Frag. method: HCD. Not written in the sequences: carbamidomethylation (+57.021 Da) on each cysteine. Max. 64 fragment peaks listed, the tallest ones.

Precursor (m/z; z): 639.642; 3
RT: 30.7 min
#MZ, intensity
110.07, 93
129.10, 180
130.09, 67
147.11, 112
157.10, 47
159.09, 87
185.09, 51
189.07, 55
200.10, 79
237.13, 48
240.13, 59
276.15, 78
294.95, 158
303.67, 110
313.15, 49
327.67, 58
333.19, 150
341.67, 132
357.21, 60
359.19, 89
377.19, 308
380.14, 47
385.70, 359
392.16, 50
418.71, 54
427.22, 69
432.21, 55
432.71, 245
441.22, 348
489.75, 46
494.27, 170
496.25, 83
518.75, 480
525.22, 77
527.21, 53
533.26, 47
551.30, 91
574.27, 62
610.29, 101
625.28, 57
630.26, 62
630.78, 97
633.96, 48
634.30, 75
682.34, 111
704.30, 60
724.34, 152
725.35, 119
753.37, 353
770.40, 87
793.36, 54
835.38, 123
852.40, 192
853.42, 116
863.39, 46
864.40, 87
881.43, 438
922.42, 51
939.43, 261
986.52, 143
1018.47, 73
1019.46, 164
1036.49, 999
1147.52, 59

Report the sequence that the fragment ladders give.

In neutral form, the 3+ precursor at m/z 639.642 has a mass of 1915.904 Da.

We read the y series from the C-terminus, starting from water plus a proton (19.018):
y1 147.11: +128.09 = K
y2 333.19: +186.08 = W
y3 496.25: +163.06 = Y
y4 610.29: +114.04 = N
y5 724.34: +114.05 = N
y6 852.40: +128.06 = Q
y7 939.43: +87.03 = S
y8 1036.49: +97.06 = P
Gap from the last y ion to MH+: 880.42 = residues left unassigned

From the N-terminus, the b series, with one proton (1.007) as its origin:
b ion 357.21: +356.20 = residues left unassigned
b ion 494.27: +137.06 = H
b ion 551.30: +57.03 = G
b ion 682.34: +131.04 = M
b ion 753.37: +71.03 = A
b ion 881.43: +128.06 = Q

Together the steps give [356.20 Da]HGMAQPSQNNYWK, with each open stretch written as its mass.

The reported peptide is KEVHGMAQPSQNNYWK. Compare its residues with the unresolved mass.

356.20: KEV, 356.206 by calculation
Its calculated mass is 1915.900 Da, and the precursor gives 1915.904.

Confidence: 99%
Explained peaks: y1 at 147.11, y2 at 333.19, y3 at 496.25, y4 at 610.29, y5 at 724.34, y6 at 852.40, y7 at 939.43, y8 at 1036.49, y8++ at 518.75, b3 at 357.21, b4 at 494.27, b5 at 551.30, b5++ at 276.15, b6 at 682.34, b6++ at 341.67, b7 at 753.37, b7++ at 377.19, b8 at 881.43, b8++ at 441.22, b9++ at 489.75, b10++ at 533.26, y1-H2O at 129.10, y1-NH3 at 130.09, y6-NH3 at 835.38, y8-H2O at 1018.47, y8-NH3 at 1019.46, y9-NH3 at 1147.52, b2-H2O at 240.13, b8-NH3 at 864.40, b8-H2O++ at 432.21, b8-NH3++ at 432.71, prec-NH3+++ at 633.96, internal PS-CO at 157.10, internal PS at 185.09, internal GM at 189.07, internal AQ at 200.10, internal VH at 237.13, internal QPS at 313.15, internal NNY at 392.16, internal PSQNNY at 704.30, imm(H) at 110.07, imm(W) at 159.09, prec-NH3+++ isotope at 634.30